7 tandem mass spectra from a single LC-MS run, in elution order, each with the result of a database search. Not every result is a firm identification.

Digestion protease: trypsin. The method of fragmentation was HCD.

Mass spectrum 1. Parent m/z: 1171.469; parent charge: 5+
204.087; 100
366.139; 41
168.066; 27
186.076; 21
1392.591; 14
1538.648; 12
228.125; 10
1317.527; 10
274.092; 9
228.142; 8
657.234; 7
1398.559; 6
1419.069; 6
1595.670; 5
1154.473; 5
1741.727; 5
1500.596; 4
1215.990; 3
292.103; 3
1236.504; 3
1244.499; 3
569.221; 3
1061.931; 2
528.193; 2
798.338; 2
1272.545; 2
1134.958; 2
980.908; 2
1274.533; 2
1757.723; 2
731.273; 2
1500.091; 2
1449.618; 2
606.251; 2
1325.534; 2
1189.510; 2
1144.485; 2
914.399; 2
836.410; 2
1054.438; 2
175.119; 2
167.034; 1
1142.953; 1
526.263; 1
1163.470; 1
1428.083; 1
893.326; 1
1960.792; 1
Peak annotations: none
Likeliest peptide: none found

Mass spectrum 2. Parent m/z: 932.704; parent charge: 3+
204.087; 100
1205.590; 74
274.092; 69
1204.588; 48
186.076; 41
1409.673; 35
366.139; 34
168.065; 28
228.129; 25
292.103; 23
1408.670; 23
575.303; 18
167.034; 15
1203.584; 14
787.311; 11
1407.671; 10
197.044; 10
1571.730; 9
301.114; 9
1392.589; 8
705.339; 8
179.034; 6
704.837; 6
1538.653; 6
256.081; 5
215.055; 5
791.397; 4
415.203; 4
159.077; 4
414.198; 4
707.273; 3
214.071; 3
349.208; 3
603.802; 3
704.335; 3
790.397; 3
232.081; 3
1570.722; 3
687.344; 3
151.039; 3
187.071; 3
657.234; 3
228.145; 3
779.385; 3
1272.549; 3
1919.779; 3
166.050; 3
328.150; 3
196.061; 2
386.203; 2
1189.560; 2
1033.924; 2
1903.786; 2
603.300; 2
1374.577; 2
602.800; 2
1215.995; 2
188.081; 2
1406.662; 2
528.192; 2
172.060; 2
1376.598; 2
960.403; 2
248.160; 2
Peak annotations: none
Likeliest peptide: no reliable match

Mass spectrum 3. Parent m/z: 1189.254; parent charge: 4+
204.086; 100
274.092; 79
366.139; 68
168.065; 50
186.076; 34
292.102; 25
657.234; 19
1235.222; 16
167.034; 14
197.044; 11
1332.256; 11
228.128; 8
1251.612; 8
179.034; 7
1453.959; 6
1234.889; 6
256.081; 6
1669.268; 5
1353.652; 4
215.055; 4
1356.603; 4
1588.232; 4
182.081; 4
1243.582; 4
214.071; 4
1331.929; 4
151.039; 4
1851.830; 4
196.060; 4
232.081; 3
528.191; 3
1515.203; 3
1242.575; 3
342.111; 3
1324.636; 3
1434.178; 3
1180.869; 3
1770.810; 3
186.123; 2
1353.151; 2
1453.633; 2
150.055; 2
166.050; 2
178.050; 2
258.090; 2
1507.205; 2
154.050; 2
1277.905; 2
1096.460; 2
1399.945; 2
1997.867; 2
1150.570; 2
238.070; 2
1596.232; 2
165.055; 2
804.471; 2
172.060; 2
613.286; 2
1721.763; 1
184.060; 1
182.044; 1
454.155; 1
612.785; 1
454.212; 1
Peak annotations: none
Likeliest peptide: none found

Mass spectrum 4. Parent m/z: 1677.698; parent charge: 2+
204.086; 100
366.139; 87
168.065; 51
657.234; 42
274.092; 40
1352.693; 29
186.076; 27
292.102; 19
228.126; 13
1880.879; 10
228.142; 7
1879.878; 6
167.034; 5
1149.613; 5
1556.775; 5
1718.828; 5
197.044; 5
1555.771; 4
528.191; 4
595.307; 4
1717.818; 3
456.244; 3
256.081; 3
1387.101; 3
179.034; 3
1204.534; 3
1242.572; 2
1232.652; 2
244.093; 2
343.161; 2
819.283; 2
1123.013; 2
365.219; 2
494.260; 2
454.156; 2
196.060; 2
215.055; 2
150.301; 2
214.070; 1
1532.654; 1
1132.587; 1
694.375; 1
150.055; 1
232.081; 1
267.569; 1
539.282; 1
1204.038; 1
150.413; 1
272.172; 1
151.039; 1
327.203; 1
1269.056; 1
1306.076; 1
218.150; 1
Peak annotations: none
Likeliest peptide: no peptide assigned

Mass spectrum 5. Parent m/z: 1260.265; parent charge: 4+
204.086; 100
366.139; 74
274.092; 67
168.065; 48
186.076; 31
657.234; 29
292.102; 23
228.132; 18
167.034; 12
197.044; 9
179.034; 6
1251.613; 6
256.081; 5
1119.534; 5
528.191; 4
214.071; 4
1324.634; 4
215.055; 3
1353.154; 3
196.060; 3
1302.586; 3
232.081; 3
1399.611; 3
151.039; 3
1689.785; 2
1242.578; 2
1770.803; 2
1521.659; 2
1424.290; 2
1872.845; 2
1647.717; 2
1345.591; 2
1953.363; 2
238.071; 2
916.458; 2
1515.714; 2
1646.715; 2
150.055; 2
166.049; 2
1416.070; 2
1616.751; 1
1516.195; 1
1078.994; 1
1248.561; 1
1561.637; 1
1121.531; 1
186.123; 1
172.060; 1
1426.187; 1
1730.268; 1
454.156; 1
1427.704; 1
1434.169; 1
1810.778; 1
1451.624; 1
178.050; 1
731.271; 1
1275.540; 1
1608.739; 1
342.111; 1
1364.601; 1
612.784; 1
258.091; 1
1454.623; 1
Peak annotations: none
Likeliest peptide: no confident match

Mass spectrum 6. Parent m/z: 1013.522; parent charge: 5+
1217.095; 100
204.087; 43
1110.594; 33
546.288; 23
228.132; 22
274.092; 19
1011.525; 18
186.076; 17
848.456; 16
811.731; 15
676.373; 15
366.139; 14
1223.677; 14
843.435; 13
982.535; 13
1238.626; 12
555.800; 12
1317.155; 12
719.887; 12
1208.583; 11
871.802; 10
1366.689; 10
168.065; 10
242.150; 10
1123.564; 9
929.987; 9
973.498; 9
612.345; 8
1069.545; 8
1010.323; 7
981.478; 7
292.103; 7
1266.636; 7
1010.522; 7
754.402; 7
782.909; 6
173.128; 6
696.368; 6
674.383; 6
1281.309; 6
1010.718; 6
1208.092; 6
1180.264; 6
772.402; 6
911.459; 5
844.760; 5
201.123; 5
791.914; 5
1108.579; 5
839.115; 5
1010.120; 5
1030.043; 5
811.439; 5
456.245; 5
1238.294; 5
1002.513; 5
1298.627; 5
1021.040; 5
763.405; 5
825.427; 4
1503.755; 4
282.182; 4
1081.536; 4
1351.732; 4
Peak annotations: none
Likeliest peptide: no reliable match

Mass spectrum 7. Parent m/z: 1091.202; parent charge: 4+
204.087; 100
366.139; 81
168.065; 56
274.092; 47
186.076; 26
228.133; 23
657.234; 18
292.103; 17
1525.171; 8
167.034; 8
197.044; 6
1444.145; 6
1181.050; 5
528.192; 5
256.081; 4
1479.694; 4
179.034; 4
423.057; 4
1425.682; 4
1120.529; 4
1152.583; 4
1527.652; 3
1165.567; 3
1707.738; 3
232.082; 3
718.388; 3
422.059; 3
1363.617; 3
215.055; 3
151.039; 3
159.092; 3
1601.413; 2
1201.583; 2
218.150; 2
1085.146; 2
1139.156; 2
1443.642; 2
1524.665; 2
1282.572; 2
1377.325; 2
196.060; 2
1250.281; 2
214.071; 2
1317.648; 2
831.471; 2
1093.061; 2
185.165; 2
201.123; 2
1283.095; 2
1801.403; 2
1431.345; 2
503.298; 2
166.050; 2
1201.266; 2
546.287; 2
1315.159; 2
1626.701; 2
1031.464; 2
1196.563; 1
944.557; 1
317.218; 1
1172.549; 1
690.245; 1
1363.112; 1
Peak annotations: none
Likeliest peptide: no peptide assigned